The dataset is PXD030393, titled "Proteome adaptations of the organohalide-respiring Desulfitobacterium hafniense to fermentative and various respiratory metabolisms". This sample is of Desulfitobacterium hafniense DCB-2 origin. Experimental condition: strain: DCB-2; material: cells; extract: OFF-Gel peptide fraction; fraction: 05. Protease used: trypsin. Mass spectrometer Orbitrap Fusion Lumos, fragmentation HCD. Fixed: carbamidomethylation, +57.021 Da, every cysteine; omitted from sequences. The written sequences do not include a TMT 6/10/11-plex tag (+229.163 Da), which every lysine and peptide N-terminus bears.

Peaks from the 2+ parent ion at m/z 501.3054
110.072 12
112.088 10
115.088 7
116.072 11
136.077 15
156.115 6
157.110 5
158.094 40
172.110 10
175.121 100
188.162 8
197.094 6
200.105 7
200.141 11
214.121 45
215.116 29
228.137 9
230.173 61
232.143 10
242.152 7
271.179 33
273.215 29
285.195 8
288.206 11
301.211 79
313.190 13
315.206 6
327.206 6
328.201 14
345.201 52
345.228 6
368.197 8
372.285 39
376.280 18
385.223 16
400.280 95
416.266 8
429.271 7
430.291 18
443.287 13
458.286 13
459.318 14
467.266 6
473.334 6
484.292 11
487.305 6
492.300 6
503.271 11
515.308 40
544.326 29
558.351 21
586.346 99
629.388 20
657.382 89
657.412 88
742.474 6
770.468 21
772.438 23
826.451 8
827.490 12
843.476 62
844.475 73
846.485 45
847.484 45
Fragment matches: y(1) +R 175.121, y(2) +G 232.143, y(3) +L 345.228, y(4) +A 416.266, y(5) +A 487.305, y(6) +G 544.326, y(7) +L 657.412, b(1) +D 345.201, b(2) +L 458.286, b(3) +G 515.308, b(4) +A 586.346, b(5) +A 657.382, b(6) +L 770.468, b(7) +G 827.490, y(1)-H2O 157.110, y(1)-NH3 158.094, y(2)-NH3 215.116, y(3)-NH3 328.201, a(2) 430.291, a(4) 558.351, a(5) 629.388, a(6) 742.474, prec-H2O(2+) 492.300, int. GAA 200.105, int. LGA 242.152, int. LGAA 313.190, imm. R-NH3 112.088, intact tag 230.173
Peptide call: DLGAALGR
How sure: near certain
Molecular formula: C40[13C]4H77N12[15N]O13; Error: +9.4 ppm; Backbone bonds with an ion: 7 of 7; From protein: Extracellular solute-binding protein family 3 (Dhaf_3796, B8FRQ2); Protein's organism: Desulfitobacterium hafniense; Residues whose order the peaks leave open: none